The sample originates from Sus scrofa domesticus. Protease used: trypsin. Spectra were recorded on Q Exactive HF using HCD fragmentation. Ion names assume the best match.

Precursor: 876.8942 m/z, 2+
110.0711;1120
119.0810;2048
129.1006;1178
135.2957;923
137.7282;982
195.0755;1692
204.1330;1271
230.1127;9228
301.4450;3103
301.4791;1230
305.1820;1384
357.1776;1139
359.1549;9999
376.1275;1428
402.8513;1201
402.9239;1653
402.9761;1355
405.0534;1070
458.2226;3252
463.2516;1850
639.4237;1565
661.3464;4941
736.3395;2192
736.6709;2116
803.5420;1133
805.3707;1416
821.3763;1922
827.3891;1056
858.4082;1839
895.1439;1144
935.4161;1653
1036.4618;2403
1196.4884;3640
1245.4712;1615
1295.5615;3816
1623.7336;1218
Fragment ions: y2 +GK = 204.1330 | y3 +T = 305.1820 | y5 +GT = 463.2516 | y7 +PT = 661.3464 | y8 +C(cam) = 821.3763 | y9 +N = 935.4161 | y10 +T = 1036.4618 | y11 +C(cam) = 1196.4884 | y12 +V = 1295.5615 | b2 +TQ = 230.1127 | b3 +E = 359.1549 | b4 +V = 458.2226 | y1-H2O = 129.1006 | internal-QEV = 357.1776 | internal-C(cam)TN = 376.1275
Proposed peptide: TQEVVC(cam)TNC(cam)PTGTTGK [99%]
PTMs: carbamidomethylation on C6 and carbamidomethylation on C9
Formula: C69H117N21O28S2
Mass error: -4.6 ppm
Matched intensity: 61%
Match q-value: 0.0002
Observed mass: 1751.774 Da
Stretches of unproven order: T1-Q2, P10-T11, G12-T13, G15-K16